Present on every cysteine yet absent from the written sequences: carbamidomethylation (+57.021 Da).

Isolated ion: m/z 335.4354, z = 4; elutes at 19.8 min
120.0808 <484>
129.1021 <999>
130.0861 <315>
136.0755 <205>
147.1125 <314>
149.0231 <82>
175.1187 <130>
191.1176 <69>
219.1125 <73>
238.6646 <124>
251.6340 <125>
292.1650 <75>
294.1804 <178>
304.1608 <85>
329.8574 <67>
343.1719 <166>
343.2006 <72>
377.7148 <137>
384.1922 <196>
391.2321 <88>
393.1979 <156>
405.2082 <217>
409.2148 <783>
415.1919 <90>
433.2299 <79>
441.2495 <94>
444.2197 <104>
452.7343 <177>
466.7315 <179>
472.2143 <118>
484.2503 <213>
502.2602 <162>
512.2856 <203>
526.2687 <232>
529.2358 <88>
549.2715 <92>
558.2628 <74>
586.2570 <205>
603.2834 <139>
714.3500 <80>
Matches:
1. IARDEGGKAFFK: 99%
Modified residues: none; Calculated monoisotopic mass: 1337.7092 Da; Bonds covered: 6 of 11; Source protein: ADP/ATP translocase 2 (SLC25A5, P05141); Position in protein: 261-272; Observed mass: 1337.712 Da; Order not shown by the fragments: A2-E5, G6-K8
Fragment annotation:
* 120.0808 = immonium F
* 129.1021 = y1-H2O
* 130.0861 = y1-NH3
* 147.1125 = y1
* 294.1804 = y2
* 343.1719 = ARD internal
* 377.7148 = y7++
* 409.2148 = y11+++
* 433.2299 = y8-H2O++
* 441.2495 = y3
* 472.2143 = ARDE internal
* 512.2856 = y4

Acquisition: The analysed material came from Homo sapiens. Conditions of this sample: strain: HEK293T; material: cells. Peptides were generated by digestion with trypsin. MS/MS fragmentation: HCD.